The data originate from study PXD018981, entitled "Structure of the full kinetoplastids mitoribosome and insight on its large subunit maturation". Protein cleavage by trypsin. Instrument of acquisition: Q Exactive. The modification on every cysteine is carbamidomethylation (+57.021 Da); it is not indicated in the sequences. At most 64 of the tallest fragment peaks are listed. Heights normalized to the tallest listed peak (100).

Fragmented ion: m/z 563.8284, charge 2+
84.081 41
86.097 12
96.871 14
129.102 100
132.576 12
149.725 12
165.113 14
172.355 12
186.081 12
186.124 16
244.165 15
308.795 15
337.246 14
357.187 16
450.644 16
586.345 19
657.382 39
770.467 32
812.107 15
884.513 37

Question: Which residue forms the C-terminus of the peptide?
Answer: Lysine, i.e. K.

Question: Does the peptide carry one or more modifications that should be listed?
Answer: No modifications to list.

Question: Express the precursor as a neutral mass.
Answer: Computed: 1125.642 Da. Method: (m/z − 1.00728) × 2.

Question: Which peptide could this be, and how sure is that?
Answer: GGKNLAWRPK
Posterior probability: 0.99
Alternative assignments: n/a

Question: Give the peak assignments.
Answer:
129.102 y1-H2O
84.081 imm K-NH3
657.382 y5
884.513 y7
770.467 y6
586.345 y4
357.187 b4
244.165 y2
86.097 imm L/I